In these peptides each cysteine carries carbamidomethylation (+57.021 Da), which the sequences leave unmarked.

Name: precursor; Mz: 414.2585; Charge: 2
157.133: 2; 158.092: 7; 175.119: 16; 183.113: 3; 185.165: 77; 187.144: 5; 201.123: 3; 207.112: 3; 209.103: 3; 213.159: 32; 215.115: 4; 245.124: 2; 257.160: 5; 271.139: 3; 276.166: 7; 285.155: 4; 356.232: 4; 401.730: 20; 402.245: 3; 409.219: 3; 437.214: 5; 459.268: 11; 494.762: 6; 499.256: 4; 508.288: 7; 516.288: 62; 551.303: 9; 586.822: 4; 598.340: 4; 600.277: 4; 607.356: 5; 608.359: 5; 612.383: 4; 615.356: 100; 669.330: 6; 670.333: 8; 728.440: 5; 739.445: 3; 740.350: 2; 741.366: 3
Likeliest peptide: VIVGGGLGR
Probability: 99%
Modified residues: none; Molecular formula: C36H66N12O10; Monoisotopic mass: 826.5025 Da; Explained intensity: 71%; Cleavages seen: 6 of 8; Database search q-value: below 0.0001; Source protein: Sulfite reductase, putative (SPO2634, Q5LQ62); Position in protein: 200-208; Measured neutral mass: 826.502 Da; Residues whose order the peaks leave open: G6-G8
What each peak is: 158.092 y1-NH3, 175.119 y1, 185.165 a2, 213.159 b2, 215.115 y2-NH3, 271.139 internal-VGGG, 285.155 internal-GGGL, 402.245 y4, 459.268 y5, 499.256 y6-NH3, 516.288 y6, 615.356 y7, 728.440 y8

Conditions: Species listed for the study: Alteromonas macleodii and Ruegeria pomeroyi DSS-3. Experimental condition: strain: DSS-3; material: cells; medium: glucose + acetate. Protease for the digest: trypsin. Measurements were performed with Orbitrap Fusion as the instrument.